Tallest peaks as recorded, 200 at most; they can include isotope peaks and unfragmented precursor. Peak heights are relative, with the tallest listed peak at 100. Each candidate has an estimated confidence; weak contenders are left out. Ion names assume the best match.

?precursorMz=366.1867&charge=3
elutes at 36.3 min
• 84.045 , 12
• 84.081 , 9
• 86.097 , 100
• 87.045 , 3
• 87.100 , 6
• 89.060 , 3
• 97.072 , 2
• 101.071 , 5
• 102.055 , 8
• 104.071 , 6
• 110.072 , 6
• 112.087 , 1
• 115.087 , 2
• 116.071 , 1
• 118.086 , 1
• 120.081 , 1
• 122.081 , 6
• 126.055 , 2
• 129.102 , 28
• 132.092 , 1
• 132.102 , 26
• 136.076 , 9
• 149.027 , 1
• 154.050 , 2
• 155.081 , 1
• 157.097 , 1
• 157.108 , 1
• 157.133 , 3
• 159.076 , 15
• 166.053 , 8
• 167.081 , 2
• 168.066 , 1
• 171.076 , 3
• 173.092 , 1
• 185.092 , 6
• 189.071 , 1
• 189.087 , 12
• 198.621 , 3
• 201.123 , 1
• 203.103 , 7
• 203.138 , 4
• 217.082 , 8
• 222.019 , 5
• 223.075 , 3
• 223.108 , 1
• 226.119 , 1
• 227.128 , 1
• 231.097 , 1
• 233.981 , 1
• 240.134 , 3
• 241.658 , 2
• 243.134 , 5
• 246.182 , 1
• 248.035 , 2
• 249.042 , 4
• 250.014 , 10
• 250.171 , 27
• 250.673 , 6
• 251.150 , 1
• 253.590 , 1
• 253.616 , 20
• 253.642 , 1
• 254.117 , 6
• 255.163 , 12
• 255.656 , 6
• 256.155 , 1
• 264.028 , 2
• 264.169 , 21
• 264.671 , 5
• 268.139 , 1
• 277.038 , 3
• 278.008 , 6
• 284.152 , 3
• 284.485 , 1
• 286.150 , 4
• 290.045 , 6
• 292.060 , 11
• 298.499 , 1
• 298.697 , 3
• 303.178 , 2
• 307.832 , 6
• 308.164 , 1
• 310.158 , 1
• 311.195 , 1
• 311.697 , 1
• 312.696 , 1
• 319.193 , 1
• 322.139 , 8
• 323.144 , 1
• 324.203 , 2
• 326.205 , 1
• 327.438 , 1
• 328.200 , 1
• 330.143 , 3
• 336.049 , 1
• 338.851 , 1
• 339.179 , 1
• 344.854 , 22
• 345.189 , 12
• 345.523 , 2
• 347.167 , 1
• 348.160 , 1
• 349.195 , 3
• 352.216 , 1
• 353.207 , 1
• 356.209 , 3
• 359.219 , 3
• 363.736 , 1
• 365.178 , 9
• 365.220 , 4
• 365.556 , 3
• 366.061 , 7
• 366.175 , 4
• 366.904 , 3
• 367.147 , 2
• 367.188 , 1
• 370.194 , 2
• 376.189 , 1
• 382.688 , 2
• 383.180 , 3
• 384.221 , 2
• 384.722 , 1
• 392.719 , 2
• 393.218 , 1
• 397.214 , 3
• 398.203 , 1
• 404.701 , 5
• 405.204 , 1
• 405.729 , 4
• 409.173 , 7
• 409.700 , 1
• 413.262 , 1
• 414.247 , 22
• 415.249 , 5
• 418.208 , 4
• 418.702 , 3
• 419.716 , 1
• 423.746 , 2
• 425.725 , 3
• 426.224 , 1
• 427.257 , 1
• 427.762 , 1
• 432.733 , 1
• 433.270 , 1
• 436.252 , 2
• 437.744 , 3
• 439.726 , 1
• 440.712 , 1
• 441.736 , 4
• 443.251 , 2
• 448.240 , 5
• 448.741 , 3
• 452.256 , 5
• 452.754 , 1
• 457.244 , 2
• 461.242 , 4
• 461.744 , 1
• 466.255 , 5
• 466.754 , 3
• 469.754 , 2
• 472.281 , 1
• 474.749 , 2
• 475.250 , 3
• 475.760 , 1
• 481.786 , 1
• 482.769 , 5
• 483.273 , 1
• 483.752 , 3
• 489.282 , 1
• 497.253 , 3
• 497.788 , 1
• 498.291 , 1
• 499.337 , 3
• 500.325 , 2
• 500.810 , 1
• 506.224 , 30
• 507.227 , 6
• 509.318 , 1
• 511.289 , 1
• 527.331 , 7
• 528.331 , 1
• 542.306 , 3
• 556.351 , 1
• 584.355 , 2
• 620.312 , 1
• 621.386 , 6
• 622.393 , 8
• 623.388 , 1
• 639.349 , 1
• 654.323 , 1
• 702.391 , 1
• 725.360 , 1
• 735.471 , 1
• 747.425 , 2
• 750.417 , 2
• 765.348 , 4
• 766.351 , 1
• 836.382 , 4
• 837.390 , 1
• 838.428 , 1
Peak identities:
y1 166.053
y2 223.075
b2 286.150
b3 414.247
b4 527.331
b4²⁺ 264.169
b5²⁺ 312.696
b6²⁺ 356.209
b7²⁺ 437.744
b8²⁺ 466.255
y2-CH4SO 159.076
y3-CH4SO 322.139
y4-CH4SO 409.173
y5-CH4SO 506.224
b2-H2O 268.139
b3-NH3 397.214
b3-H2O²⁺ 198.621
b4-H2O 509.318
b4-H2O²⁺ 255.163
b4-NH3²⁺ 255.656
b8-H2O²⁺ 457.244
a4 499.337
prec-CH4SO³⁺ 344.854
int. LPSY 461.242
imm. E-H2O 84.045
imm. K-NH3 84.081
imm. L/I 86.097
imm. E 102.055
imm. R-NH3 112.087
imm. Y 136.076
imm. L/I 13C 87.100
b4²⁺ 13C 264.671
y3-CH4SO 13C 323.144
prec-CH4SO³⁺ 13C 345.189
prec-CH4SO³⁺ 13C2 345.523
b3 13C 415.249
b8²⁺ 13C 466.754
y5-CH4SO 13C 507.227
b4 13C 528.331
Best candidate: REKLPSYGM[Oxidation] (confidence 99%)
Elemental formula: C47H77N13O15S | Matched intensity: 43% | Cleavages seen: 7 of 8 | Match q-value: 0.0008 | Neutral mass: 1095.538 Da | Residues whose order the peaks leave open: R1-E2

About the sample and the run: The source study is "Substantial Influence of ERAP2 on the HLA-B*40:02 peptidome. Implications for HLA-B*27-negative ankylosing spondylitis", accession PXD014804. Sample source (organism): Homo sapiens. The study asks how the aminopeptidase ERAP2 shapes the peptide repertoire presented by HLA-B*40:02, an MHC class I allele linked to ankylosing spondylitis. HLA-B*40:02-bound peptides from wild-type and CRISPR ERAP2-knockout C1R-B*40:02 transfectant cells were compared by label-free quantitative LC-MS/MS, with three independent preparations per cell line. HLA class I peptides immunopurified from 1x10^9 cells with W6/32 antibody, eluted with 1% TFA, 5 kDa filtered; Reprosil C18-Aqua capillary column, 180 min 7-40% acetonitrile gradient, Q Exactive Plus data-dependent MS/MS. Sample conditions: strain: HMy2.C1R transfected with HLA-B*40:02; material: B lymphoblastoid cells; extract: HLA class I-bound peptides (W6/32 immunoaffinity, acid elution). There was no protease digestion in this experiment. For these spectra the fragmentation method was HCD.